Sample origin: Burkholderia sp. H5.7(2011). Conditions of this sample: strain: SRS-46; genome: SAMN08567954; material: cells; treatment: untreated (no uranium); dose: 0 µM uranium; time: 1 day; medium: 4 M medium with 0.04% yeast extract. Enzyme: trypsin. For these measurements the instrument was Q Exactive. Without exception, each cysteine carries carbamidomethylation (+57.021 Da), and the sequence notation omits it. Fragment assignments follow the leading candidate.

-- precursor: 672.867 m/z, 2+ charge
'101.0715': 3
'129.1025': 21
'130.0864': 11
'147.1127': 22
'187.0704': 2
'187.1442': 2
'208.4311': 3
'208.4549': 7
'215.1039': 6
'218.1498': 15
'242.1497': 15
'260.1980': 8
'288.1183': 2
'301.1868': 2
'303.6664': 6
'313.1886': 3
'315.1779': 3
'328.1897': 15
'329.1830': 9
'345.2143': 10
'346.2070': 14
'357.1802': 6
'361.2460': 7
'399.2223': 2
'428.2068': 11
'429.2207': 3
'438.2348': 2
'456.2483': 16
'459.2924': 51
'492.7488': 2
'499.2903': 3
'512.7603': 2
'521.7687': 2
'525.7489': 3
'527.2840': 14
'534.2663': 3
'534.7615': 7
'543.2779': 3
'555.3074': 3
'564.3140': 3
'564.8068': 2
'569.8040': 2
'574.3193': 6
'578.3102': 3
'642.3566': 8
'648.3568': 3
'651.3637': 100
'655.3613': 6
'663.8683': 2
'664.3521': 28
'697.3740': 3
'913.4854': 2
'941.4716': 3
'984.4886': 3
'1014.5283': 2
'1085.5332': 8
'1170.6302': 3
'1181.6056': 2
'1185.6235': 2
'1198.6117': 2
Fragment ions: y1-18 (129.1025), y1-17 (130.0864), y1 (147.1127), y2 (260.1980), internal TGE (288.1183), b3 (315.1779), y3 (361.2460), b4 (429.2207), b9(2+) (492.7488), b10-18(2+) (534.2663), b10-17(2+) (534.7615), b10(2+) (543.2779), y6 (648.3568), prec-18(2+) (663.8683), prec-17(2+) (664.3521), b6 (697.3740), b9 (984.4886), b10 (1085.5332), a11 (1170.6302), b11-17 (1181.6056), b11 (1198.6117)
Sequence: TGRNPK(carb)TGETIK (0.90)
Mods: carbamylation on K6